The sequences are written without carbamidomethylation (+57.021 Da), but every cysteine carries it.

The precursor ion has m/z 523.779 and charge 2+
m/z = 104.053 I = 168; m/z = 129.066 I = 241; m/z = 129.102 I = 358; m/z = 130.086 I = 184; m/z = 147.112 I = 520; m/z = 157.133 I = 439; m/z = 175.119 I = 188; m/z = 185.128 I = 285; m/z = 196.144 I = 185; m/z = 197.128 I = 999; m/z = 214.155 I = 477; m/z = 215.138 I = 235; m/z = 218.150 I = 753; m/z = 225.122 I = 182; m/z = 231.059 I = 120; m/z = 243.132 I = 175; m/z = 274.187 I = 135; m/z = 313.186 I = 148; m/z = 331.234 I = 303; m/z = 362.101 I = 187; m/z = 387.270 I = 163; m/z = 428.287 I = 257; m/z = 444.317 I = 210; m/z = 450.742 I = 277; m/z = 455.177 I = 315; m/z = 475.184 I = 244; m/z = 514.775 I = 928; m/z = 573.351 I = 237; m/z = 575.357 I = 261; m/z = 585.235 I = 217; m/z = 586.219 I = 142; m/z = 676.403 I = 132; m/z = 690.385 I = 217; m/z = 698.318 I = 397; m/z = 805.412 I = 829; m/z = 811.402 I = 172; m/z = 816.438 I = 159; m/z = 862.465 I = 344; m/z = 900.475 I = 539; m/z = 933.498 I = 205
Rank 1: QIDDMLIAK
Assignment confidence: high
Elemental formula: C45H79N11O15S | Monoisotopic mass: 1045.5478 Da | Matched intensity: 65% | Bond coverage: 7 of 8 | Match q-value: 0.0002 | Protein's organism: Bacteroides intestinalis | Neutral mass: 1045.543 Da
Annotated peaks: precursor-18^2+ 514.775 | y7 805.412 | y2 218.150 | y1 147.112 | a2 214.155 | int(IA-28) 157.133 | b6-18 698.318 | y1-18 129.102 | b4-17 455.177 | y3 331.234 | int(IA) 185.128 | y8-18^2+ 450.742 | y5 575.357 | int(IDDM) 475.184 | y6 690.385 | b5-18 585.235 | y4 444.317 | int(DDM) 362.101 | y1-17 130.086 | b2-17 225.122 | b7-18 811.402 | M immonium 104.053 | b5-17 586.219 | int(DD) 231.059

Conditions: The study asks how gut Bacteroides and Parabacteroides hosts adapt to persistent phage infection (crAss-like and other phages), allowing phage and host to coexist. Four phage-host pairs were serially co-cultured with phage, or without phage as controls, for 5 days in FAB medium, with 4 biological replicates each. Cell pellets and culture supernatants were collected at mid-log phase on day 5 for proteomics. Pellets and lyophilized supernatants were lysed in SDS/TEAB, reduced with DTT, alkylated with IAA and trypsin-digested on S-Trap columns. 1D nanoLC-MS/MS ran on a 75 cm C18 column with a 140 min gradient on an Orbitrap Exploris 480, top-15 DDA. The proteins were cleaved with trypsin. Spectra were acquired by HCD fragmentation; the instrument was Orbitrap Exploris 480.